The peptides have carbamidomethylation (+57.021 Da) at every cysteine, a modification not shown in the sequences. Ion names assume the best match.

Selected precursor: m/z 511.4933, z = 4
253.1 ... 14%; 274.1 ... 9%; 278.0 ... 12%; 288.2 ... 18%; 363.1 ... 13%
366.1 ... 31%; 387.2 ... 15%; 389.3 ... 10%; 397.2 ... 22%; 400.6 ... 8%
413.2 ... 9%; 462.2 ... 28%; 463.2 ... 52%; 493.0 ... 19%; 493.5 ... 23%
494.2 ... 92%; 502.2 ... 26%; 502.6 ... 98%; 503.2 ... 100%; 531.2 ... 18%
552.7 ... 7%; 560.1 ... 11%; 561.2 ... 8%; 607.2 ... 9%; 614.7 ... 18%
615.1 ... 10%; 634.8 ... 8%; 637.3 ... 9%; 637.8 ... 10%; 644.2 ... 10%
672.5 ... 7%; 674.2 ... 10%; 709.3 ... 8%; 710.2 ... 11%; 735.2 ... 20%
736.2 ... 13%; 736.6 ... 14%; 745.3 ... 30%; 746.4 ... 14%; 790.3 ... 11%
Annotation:
mz,ion
274.1,y2
387.2,y3
493.5,y9++
614.7,b10++
672.5,b11++
736.6,b12++
Possible sequences:
- EFRHEDDEGIDQGQIVR: 90%
Formula: C85H131N27O32
Theoretical neutral mass: 2041.9453 Da
Matched intensity: 10%
Bonds covered: 6 of 16
Protein match: Epsin-1 (ENT1, Q12518)
Species: Saccharomyces cerevisiae
Measured neutral mass: 2041.944 Da

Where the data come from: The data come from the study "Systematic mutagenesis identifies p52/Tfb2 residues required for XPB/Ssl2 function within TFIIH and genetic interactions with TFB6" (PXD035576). The sample comes from Saccharomyces cerevisiae. Sample details: material: Rad3-protein A immunoprecipitate (TFIIH) from whole-cell extract; medium: CSM minus leucine; extract: IgG pull-down, TEV elution, trypsin digest. Cleavage enzyme: trypsin. Acquisition was done on Orbitrap Eclipse. Fragments were measured at unit resolution, so match them within 0.5 m/z.